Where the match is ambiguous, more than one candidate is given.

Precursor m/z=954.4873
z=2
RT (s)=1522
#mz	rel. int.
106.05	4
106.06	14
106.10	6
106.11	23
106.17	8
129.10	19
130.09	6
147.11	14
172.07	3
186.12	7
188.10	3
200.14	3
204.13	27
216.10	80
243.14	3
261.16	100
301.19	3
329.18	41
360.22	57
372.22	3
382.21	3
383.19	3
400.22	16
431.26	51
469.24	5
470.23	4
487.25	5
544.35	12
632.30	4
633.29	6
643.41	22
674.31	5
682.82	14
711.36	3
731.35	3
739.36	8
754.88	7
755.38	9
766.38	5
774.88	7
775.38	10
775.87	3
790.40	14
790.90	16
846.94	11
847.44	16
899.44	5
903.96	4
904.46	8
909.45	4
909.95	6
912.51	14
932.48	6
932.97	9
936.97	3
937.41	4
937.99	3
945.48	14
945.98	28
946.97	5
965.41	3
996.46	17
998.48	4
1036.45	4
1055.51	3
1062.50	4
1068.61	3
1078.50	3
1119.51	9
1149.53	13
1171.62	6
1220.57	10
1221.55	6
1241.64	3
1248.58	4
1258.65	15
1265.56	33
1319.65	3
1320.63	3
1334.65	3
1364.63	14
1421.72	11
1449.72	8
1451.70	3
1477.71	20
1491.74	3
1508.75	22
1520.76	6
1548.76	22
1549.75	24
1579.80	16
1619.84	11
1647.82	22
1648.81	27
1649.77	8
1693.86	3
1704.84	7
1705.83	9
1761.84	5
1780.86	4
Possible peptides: {"TNIASYSCRPGDVIAVGGK": "near certain"}
Formula: C81H134N24O27S
Monoisotopic mass: 1906.9571 Da
Mass error: +1.5 ppm
Explained intensity: 81%
Bond coverage: 16 of 18
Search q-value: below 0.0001
Protein match: Small ribosomal subunit protein uS4 (rpsD, B2UNG3)
Protein's organism: Akkermansia muciniphila
Observed mass: 1906.960 Da
Order not fixed by the main ion series: P10-D12
Ions assigned: y1-H2O at 129.10; y1-NH3 at 130.09; y1 at 147.11; y2-H2O at 186.12; a2 at 188.10; y2 at 204.13; b2 at 216.10; y3-H2O at 243.14; y3 at 261.16; a3 at 301.19; b3 at 329.18; y4 at 360.22; a4 at 372.22; b4-H2O at 382.21; b4-NH3 at 383.19; b4 at 400.22; y5 at 431.26; b5-H2O at 469.24; b5 at 487.25; y6 at 544.35; b6-H2O at 632.30; b12 2+ at 633.29; y7 at 643.41; b13-NH3 2+ at 674.31; b13 2+ at 682.82; y14 2+ at 711.36; b14 2+ at 739.36; y15 2+ at 754.88; y15 2+ 13C at 755.38; b15 2+ at 774.88; b15 2+ 13C at 775.38; y16 2+ at 790.40; y16 2+ 13C at 790.90; y17 2+ at 846.94; y17 2+ 13C at 847.44; y18 2+ at 903.96; y18 2+ 13C at 904.46; y10 at 912.51; precursor-H2O 2+ at 945.48; precursor-NH3 2+ at 945.98; b9 at 996.46; y11 at 1068.61; y12 at 1171.62; y13-NH3 at 1241.64; y13 at 1258.65; b12 at 1265.56; b13 at 1364.63; y14 at 1421.72; a14 at 1449.72; b14 at 1477.71; y15 at 1508.75; a15 at 1520.76; b15 at 1548.76; b15 13C at 1549.75; y16 at 1579.80; b16 at 1647.82; b16 13C at 1648.81; b17 at 1704.84; b17 13C at 1705.83; b18 at 1761.84

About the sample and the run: The sample comes from Akkermansia muciniphila ATCC BAA-835. Recorded for this sample: strain: MucT (ATCC BAA-835); material: cells; medium: basal medium; treatment: vehicle control; time: 21 h. Cleaved with trypsin. MS instrument: Orbitrap Exploris 480 | fragmentation: HCD.